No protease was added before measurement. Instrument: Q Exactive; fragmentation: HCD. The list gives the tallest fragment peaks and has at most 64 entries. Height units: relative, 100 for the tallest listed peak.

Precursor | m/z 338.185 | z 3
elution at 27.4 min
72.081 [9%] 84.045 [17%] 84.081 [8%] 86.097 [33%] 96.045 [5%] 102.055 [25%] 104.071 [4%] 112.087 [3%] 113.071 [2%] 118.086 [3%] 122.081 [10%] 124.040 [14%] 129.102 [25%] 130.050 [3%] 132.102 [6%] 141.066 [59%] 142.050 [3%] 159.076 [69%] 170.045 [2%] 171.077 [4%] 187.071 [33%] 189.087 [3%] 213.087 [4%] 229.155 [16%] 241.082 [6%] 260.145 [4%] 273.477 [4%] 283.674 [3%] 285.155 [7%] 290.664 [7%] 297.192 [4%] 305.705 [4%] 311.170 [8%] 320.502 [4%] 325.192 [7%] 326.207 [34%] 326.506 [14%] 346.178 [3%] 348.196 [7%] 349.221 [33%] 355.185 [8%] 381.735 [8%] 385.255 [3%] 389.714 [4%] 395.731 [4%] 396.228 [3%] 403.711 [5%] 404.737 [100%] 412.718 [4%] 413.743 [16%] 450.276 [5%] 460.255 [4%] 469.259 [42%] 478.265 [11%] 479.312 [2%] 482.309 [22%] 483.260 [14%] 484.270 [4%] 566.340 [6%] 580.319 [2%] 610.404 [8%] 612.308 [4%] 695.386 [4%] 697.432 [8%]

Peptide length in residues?
Length: 9 residues.

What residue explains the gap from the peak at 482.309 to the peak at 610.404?
The separation is 128.095, consistent with lysine (K) at residue mass 128.095.

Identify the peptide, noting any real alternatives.
  GEESKRPPL - 99%

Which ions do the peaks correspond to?
84.045 → Imm-E-H2O
84.081 → Imm-K-NH3
86.097 → Imm-L/I
102.055 → Imm-E
112.087 → Imm-R-NH3
132.102 → y1
159.076 → a2
187.071 → b2
229.155 → y2
297.192 → y5-NH3 2+
305.705 → y5 2+
326.207 → y3
349.221 → y6 2+
404.737 → y7-H2O 2+
413.743 → y7 2+
469.259 → y8-H2O 2+
478.265 → y8 2+
479.312 → int KRPP
482.309 → y4
610.404 → y5
697.432 → y6

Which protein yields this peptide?
Cyclin-dependent kinase 2-interacting protein (CINP, Q9BW66), residues 128 to 136.

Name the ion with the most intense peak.
Identity of m/z 404.737: y7-H2O 2+ - the last 7 residues (ESKRPPL), charge 2+ after loss of water.

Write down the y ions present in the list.
y1, y2, y3, y4, y5, y6, y7 and y8.